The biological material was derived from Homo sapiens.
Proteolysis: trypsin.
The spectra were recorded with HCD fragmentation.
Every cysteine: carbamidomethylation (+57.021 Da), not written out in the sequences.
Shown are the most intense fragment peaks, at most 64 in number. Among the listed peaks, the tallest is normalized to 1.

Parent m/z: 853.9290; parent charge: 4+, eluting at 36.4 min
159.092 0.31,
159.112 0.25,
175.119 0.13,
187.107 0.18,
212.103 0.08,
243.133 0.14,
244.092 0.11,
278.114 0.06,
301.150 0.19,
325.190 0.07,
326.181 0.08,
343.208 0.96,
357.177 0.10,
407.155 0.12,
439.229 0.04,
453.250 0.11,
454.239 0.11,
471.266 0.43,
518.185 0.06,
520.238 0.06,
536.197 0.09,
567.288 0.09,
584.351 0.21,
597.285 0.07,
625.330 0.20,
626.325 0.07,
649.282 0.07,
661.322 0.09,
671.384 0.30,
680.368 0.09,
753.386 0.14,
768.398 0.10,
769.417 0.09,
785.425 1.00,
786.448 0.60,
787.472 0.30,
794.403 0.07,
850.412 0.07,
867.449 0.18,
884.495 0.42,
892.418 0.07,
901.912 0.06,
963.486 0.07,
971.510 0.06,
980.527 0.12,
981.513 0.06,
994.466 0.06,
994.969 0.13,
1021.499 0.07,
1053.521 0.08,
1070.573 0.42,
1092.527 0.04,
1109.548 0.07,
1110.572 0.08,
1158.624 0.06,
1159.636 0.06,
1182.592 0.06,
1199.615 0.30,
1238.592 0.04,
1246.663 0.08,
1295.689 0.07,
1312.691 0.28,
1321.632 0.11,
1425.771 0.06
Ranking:
1. SVNPNLQNLEETIEYNEILEWVNSLQPAR (confidence 99%)
Mods: none
Molecular formula: C150H234N40O51
Calculated monoisotopic mass: 3411.6947 Da
Precursor error: -2.3 ppm
Intensity explained: 74%
Backbone bonds with an ion: 18 of 28
Observed mass: 3411.687 Da
Order taken from the database: S1-V2, P4-L6, N8-L9, T12-E17, P27-A28
Assignments: 159.09 imm W, 159.11 a2+, 175.12 y1+, 187.11 b2+, 212.10 int(NP), 243.13 int(LE), 244.09 int(NE), 278.11 int(YN), 301.15 b3+, 326.18 y3-NH3+, 343.21 y3+, 357.18 int(NLE), 407.16 int(EYN), 439.23 int(NPNL), 454.24 y4-NH3+, 471.27 y4+, 520.24 int(IEYN), 536.20 int(EYNE), 567.29 int(PNLQN), 584.35 y5+, 625.33 b6+, 671.38 y6+, 680.37 int(PNLQNL), 753.39 b7+, 768.40 y7-NH3+, 785.43 y7+, 850.41 b8-NH3+, 884.50 y8+, 963.49 b9-NH3+, 980.53 b9+, 1070.57 y9+, 1092.53 b10-NH3+, 1109.55 b10+, 1182.59 y10-NH3+, 1199.62 y10+, 1238.59 b11+, 1295.69 y11-NH3+, 1312.69 y11+, 1321.63 b12-H2O+, 1425.77 y12+